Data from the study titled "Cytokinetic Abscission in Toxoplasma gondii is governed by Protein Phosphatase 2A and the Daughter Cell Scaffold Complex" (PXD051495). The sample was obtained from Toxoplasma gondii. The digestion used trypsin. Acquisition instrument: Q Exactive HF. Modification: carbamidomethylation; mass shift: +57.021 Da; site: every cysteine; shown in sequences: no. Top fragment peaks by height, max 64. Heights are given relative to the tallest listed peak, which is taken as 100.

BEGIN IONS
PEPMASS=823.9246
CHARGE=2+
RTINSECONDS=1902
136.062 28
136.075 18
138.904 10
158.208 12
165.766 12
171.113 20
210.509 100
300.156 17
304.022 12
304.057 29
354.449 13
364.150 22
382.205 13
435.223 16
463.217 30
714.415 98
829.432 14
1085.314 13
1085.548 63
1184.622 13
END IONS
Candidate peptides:
1. VAEYVGAQDPGVQSVK	90%
Elemental formula: C72H115N19O25 | Calculated mass: 1645.8312 Da | Precursor mass error: +2.1 ppm | Intensity explained: 59% | Bond coverage: 6 of 15 | Order not shown by the fragments: V1-A2, G6-Q8, P10-K16
Peak assignments: [(136.075, "imm Y"), (171.113, "b(2)"), (300.156, "b(3)"), (364.150, "AEY internal"), (382.205, "PGVQ internal"), (435.223, "a(4)"), (463.217, "b(4)"), (714.415, "y(7)"), (829.432, "y(8)"), (1085.548, "y(11)"), (1184.622, "y(12)")]